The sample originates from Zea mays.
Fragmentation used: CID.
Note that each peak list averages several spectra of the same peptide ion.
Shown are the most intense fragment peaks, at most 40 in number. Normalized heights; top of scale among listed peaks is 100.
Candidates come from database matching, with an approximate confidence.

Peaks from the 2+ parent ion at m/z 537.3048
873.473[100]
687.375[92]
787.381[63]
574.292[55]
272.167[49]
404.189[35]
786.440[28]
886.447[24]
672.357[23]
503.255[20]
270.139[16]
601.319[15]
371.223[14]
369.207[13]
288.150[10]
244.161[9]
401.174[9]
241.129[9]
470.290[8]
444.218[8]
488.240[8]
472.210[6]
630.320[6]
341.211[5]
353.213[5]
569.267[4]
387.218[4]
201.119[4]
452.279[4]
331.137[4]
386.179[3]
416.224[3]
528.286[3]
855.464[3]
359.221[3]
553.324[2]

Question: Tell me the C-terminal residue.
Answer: It is lysine (K).

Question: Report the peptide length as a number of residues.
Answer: Residues: 10.

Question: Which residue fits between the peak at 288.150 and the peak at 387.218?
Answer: The separation is 99.068, consistent with valine (V) at residue mass 99.068.

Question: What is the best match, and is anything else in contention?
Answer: SISVIAVC(cam)PK (0.99)

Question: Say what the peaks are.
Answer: 201.119 -> b2, 244.161 -> y2, 270.139 -> b3-H2O, 288.150 -> b3, 331.137 -> AVC(cam) internal, 359.221 -> a4, 369.207 -> b4-H2O, 371.223 -> SVIA internal, 386.179 -> y3-H2O, 387.218 -> b4, 404.189 -> y3, 444.218 -> IAVC(cam) internal, 503.255 -> y4, 528.286 -> parent-H2O 2+, 553.324 -> b6-H2O, 574.292 -> y5, 687.375 -> y6, 786.440 -> y7, 855.464 -> y8-H2O, 873.473 -> y8

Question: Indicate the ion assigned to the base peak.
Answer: Ion y8 is the peak at m/z 873.473: the last 8 residues (SVIAVCPK), charge 1+.

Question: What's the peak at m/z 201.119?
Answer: At m/z 201.119: b2, corresponding to the first 2 residues (SI), charge 1+.

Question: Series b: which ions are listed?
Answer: b2, b3 and b4.